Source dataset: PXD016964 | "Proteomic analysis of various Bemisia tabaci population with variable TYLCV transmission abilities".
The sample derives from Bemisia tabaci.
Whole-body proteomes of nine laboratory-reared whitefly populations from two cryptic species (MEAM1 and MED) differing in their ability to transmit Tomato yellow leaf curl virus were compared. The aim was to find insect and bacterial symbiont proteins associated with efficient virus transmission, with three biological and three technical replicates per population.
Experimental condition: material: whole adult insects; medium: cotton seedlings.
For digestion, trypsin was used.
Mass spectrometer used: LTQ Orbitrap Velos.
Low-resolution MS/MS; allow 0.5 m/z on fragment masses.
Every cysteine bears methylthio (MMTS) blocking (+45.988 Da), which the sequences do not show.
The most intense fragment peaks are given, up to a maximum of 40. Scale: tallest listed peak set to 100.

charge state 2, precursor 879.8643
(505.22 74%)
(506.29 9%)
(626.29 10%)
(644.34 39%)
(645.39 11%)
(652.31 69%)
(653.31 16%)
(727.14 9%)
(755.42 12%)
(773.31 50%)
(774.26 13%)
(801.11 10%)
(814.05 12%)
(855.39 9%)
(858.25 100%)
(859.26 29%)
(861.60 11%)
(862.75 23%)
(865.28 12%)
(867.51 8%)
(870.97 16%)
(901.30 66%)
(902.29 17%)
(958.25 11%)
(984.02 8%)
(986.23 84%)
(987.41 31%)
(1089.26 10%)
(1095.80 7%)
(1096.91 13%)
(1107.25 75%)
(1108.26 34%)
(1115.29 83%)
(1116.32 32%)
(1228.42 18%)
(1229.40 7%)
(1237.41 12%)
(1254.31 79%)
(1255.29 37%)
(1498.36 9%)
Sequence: WESQIEQGCFPM(ox)EL
Certainty: very high, 99%
Lower-ranked matches: -
Explained intensity: 91%
Cleavages seen: 8 of 13
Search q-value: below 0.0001
Protein's organism: Bemisia tabaci
Peak annotations:
m/z 858.25: y7
m/z 986.23: y8
m/z 1115.29: y9
m/z 1254.31: b10
m/z 1107.25: b9
m/z 505.22: y4
m/z 652.31: y5
m/z 901.30: b7
m/z 773.31: b6
m/z 644.34: b5
m/z 1255.29: b10 iso1
m/z 1108.26: b9 iso1
m/z 1116.32: y9 iso1
m/z 987.41: y8 iso1
m/z 859.26: y7 iso1
m/z 1228.42: y10
m/z 902.29: b7 iso1
m/z 870.97: prec-18^2
m/z 653.31: y5 iso1
m/z 774.26: b6 iso1
m/z 755.42: b6-18
m/z 1237.41: b10-17
m/z 958.25: b8
m/z 645.39: b5 iso1
m/z 626.29: b5-18
m/z 1089.26: b9-18
m/z 801.11: y6
m/z 506.29: y4 iso1
m/z 1498.36: b12
m/z 1229.40: y10 iso1